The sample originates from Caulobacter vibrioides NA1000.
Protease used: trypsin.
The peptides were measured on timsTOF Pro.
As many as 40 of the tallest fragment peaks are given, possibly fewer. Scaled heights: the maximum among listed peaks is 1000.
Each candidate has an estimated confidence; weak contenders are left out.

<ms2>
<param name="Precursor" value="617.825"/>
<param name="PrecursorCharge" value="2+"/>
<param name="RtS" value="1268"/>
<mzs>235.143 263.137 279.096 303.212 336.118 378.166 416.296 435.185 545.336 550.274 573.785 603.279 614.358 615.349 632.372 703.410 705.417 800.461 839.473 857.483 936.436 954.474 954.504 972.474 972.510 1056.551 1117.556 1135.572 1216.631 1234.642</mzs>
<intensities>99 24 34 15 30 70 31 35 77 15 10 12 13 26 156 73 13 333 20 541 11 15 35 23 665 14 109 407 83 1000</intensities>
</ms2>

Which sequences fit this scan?
* VYDGPASELKR: 99%

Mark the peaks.
235.143 a2
263.137 b2
279.096 internal YD
303.212 y2
336.118 internal YDG
378.166 b3
416.296 y3
435.185 b4
545.336 y4
603.279 b6
614.358 y5-H2O
615.349 y5-NH3
632.372 y5
703.410 y6
800.461 y7
839.473 y8-H2O
857.483 y8
954.504 y9-H2O
972.510 y9
1117.556 y10-H2O
1135.572 y10
1234.642 prec

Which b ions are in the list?
b2, b3, b4 and b6.